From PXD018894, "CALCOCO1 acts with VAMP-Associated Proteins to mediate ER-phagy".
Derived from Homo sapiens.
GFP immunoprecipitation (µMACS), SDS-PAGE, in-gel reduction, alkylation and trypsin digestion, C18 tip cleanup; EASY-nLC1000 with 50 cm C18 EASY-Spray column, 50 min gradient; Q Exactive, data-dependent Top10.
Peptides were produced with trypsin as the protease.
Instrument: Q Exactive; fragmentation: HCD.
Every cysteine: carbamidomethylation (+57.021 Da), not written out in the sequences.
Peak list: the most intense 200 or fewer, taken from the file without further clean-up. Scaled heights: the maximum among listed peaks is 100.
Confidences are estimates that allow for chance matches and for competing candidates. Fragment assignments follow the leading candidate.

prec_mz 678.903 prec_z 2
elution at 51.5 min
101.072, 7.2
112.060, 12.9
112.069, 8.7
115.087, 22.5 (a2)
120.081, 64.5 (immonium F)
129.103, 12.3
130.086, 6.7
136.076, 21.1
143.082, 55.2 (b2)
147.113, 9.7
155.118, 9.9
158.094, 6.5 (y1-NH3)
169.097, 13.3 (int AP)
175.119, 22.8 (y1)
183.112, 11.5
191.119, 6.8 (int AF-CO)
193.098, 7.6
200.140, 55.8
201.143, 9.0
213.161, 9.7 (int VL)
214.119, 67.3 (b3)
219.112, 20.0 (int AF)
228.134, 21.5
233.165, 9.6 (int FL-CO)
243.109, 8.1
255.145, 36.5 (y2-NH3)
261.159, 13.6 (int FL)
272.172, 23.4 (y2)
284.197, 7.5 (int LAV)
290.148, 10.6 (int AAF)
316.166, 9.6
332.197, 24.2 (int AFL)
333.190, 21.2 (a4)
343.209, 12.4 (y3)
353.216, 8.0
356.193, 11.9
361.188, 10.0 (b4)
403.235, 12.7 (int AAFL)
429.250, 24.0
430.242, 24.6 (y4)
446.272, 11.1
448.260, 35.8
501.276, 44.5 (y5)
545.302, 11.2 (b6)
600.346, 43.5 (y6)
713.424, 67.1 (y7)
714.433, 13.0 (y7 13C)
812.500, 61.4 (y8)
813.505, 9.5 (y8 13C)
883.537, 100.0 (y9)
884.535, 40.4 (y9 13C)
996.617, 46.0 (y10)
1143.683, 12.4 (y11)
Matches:
1. AAAFLAVLVASAPR, 0.99
Mods: none
Molecular formula: C63H105N17O16
Bonds covered: 12 of 13
From protein: Beta-1,3-galactosyltransferase 6 (B3GALT6, Q96L58)
Species: Homo sapiens
Precursor neutral mass: 1355.791 Da
Order not shown by the fragments: none